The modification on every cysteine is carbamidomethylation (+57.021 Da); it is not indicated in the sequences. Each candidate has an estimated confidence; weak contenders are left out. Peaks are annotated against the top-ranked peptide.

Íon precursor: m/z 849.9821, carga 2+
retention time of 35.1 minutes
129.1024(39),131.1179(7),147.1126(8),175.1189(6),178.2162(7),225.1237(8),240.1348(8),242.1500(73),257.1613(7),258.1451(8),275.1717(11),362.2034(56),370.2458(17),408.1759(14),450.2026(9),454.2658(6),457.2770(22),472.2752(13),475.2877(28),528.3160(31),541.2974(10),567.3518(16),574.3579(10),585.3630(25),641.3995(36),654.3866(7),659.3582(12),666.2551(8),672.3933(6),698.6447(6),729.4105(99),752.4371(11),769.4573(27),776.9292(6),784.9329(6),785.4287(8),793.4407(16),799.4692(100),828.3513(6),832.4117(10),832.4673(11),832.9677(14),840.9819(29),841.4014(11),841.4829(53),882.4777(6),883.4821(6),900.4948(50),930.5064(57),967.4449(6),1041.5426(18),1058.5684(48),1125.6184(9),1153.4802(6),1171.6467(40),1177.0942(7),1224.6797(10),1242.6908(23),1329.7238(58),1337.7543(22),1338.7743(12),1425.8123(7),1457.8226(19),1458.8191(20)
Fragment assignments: 147.11: y1 +K | 275.17: y2 +Q | 362.20: y3 +S | 475.29: y4 +L | 574.36: y5 +V | 799.47: y7 +PQ | 930.51: y8 +M | 1058.57: y9 +Q | 1171.65: y10 +L | 1242.69: y11 +A | 1329.72: y12 +S | 1457.82: y13 +K | 729.41: y13++ | 793.44: y14++ +Q | 242.15: b2 +LQ | 370.25: b3 +K | 457.28: b4 +S | 528.32: b5 +A | 641.40: b6 +L | 769.46: b7 +Q | 900.49: b8 +M | 1125.62: b10 +PQ | 1224.68: b11 +V | 1337.75: b12 +L | 776.93: b14++ +SQ | 129.10: y1-H2O | 257.16: y2-H2O | 258.15: y2-NH3 | 1041.54: y9-NH3 | 784.93: y14-NH3++ | 225.12: b2-NH3 | 752.44: b7-NH3 | 882.48: b8-H2O | 840.98: parent-H2O++ | 785.43: y14-NH3++ 13C | 841.48: parent-H2O++ 13C | 883.48: b8-H2O 13C | 1458.82: y13 13C
ID: LQKSALQMPQVLSQK
Confidence: very high
Lower-ranked matches: none in contention
Modifications: none
Chemical formula: C74H131N21O22S
Calculated monoisotopic mass: 1697.9498 Da
Precursor error: -0.1 ppm
Cleavages seen: 13 of 14
Precursor neutral mass: 1697.950 Da

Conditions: Sample details: run type: standard. Fragmented by HCD. No biological sample was used; the peptides were synthesised.